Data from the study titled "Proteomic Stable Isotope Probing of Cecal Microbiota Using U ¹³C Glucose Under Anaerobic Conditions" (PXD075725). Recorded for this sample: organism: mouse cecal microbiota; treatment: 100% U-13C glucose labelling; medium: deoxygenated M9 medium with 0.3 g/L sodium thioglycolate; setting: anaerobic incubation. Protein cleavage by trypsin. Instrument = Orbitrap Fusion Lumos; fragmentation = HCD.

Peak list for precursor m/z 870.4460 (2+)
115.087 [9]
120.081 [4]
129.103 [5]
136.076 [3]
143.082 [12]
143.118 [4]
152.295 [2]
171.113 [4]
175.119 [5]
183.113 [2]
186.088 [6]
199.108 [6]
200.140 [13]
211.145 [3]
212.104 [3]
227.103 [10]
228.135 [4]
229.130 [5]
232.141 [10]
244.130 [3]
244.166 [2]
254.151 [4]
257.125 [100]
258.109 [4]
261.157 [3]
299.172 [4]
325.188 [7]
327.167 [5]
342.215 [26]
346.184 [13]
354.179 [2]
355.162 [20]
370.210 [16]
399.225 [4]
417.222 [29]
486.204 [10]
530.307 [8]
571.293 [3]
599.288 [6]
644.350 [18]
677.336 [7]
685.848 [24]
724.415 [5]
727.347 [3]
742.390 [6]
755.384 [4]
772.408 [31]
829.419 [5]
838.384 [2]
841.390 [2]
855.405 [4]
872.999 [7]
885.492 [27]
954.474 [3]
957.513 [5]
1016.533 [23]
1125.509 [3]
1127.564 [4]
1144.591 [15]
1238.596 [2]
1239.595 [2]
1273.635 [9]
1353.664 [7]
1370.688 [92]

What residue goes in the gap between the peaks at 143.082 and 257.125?
Peak-to-peak difference 114.043; matches asparagine (N), residue mass 114.043.

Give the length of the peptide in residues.
16 residues long.

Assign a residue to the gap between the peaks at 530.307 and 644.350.
The observed gap, 114.043, agrees with the residue mass of asparagine (N), 114.043.

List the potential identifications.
{"AANLPEQMIQNIANGR": 0.99}

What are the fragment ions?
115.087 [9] [a2]
120.081 [4] [unassigned]
129.103 [5] [unassigned]
136.076 [3] [unassigned]
143.082 [12] [b2]
143.118 [4] [unassigned]
152.295 [2] [unassigned]
171.113 [4] [unassigned]
175.119 [5] [y1]
183.113 [2] [unassigned]
186.088 [6] [int. AN]
199.108 [6] [int. PE-CO]
200.140 [13] [int. NL-CO]
211.145 [3] [int. LP]
212.104 [3] [unassigned]
227.103 [10] [int. PE]
228.135 [4] [int. NL]
229.130 [5] [a3]
232.141 [10] [y2]
244.130 [3] [unassigned]
244.166 [2] [unassigned]
254.151 [4] [unassigned]
257.125 [100] [b3]
258.109 [4] [int. EQ]
261.157 [3] [unassigned]
299.172 [4] [int. ANL]
325.188 [7] [int. NLP]
327.167 [5] [unassigned]
342.215 [26] [a4]
346.184 [13] [y3]
354.179 [2] [unassigned]
355.162 [20] [int. PEQ]
370.210 [16] [b4]
399.225 [4] [unassigned]
417.222 [29] [y4]
486.204 [10] [int. PEQM]
530.307 [8] [y5]
571.293 [3] [unassigned]
599.288 [6] [int. PEQMI]
644.350 [18] [y6]
677.336 [7] [y12-NH3^2]
685.848 [24] [y12^2]
724.415 [5] [unassigned]
727.347 [3] [int. PEQMIQ]
742.390 [6] [y13^2]
755.384 [4] [y7-NH3]
772.408 [31] [y7]
829.419 [5] [unassigned]
838.384 [2] [b8-NH3]
841.390 [2] [unassigned]
855.405 [4] [b8]
872.999 [7] [unassigned]
885.492 [27] [y8]
954.474 [3] [unassigned]
957.513 [5] [unassigned]
1016.533 [23] [y9]
1125.509 [3] [unassigned]
1127.564 [4] [y10-NH3]
1144.591 [15] [y10]
1238.596 [2] [unassigned]
1239.595 [2] [unassigned]
1273.635 [9] [y11]
1353.664 [7] [y12-NH3]
1370.688 [92] [y12]

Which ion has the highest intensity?
The signal at m/z 257.125 is annotated b3: the first 3 residues (AAN), charge 1+.

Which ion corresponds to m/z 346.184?
The signal at m/z 346.184 is annotated y3: the last 3 residues (NGR), charge 1+.